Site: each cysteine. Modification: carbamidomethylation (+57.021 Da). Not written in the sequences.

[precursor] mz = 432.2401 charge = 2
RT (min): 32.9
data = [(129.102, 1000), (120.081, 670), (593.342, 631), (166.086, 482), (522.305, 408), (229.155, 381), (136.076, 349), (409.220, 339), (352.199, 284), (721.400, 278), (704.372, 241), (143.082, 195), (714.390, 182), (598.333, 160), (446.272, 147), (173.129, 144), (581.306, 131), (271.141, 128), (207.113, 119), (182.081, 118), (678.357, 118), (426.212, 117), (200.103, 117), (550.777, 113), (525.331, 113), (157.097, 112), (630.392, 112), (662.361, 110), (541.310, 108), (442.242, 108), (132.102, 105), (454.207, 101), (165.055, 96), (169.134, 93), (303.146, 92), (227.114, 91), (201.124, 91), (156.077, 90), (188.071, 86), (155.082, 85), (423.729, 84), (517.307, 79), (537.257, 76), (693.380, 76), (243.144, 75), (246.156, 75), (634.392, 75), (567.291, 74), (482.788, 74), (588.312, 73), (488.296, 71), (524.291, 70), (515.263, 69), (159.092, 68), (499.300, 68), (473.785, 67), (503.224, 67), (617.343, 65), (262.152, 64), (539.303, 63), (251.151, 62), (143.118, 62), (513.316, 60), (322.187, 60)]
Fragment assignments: 166.086 [y1 +F]; 322.187 [y2 +R]; 409.220 [y3 +S]; 522.305 [y4 +I]; 593.342 [y5 +A]; 721.400 [y6 +Q]; 143.082 [b2 +AA]; 271.141 [b3 +Q]; 704.372 [y6-NH3]; 352.199 [y6-H2O^2+]; 243.144 [a3]; 423.729 [p-NH3^2+]; 120.081 [Imm-F]
Hits:
1) AAQAISRF (95%)
PTMs: none
Molecular formula: C38H62N12O11
Theoretical neutral mass: 862.4661 Da
Share of listed intensity explained: 38%
Cleavages seen: 6 of 7
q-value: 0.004
Protein match: Translation initiation factor eIF2B subunit delta (EIF2B4, Q9UI10)
Location: 315-322
Taxon: Homo sapiens
Precursor neutral mass: 862.466 Da

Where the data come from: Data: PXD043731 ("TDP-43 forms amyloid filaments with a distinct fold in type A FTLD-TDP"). Sample source (organism): Homo sapiens. Enzyme used for proteolysis: chymotrypsin. How were the spectra acquired? On Orbitrap Eclipse, using HCD.